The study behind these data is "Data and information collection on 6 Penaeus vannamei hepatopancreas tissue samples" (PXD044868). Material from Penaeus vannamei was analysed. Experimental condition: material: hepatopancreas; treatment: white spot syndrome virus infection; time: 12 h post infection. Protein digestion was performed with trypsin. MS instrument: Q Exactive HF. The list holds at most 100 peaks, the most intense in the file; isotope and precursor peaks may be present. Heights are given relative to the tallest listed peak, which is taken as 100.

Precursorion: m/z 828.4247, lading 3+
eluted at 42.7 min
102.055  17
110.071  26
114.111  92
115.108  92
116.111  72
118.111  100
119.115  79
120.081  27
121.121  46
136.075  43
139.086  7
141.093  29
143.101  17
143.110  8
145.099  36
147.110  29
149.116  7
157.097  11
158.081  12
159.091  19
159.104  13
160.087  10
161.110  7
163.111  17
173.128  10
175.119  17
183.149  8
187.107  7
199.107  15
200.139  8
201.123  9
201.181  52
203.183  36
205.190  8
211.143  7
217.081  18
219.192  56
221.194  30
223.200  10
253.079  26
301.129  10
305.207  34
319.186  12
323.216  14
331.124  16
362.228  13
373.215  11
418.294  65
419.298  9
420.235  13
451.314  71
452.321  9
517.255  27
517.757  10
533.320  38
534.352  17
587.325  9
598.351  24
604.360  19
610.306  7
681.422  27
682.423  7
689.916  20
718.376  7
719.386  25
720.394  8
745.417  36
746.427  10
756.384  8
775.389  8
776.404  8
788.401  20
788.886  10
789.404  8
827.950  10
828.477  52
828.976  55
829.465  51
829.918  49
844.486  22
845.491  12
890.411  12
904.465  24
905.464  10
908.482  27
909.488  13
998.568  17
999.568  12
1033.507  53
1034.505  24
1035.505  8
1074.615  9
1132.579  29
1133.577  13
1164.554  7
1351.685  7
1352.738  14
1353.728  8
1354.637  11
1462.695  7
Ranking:
* (itraq8)-IN(deam)ADGQEVSENLYFM(ox)K(itraq8) 99%
Monoisotopic mass: 2482.2511 Da | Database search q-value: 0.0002 | Protein: Ubiquitin carboxyl-terminal hydrolase (C7M84_021681, A0A3R7LP93) | Protein positions: 30-45
Fragment matches:
451.314: y1 +K(itraq8)
598.351: y2 +M(ox)
745.417: y3 +F
373.215: y3++
908.482: y4 +Y
1351.685: y8
418.294: b1 +(itraq8)-I
533.320: b2 +N(deam)
604.360: b3 +A
719.386: b4 +D
776.404: b5 +G
904.465: b6 +Q
1033.507: b7 +E
1132.579: b8 +V
1462.695: b11 +SEN
534.352: y2-CH4SO
681.422: y3-CH4SO
844.486: y4-CH4SO
587.325: b3-NH3
331.124: internal SEN
102.055: imm(E)
136.075: imm(Y)
114.111: reporter
115.108: reporter
116.111: reporter
118.111: reporter
119.115: reporter
121.121: reporter
419.298: b1 13C
452.321: y1 13C
682.423: y3-CH4SO 13C
720.394: b4 13C
746.427: y3 13C
845.491: y4-CH4SO 13C
905.464: b6 13C
909.488: y4 13C
1034.505: b7 13C
1035.505: b7 13C2
1133.577: b8 13C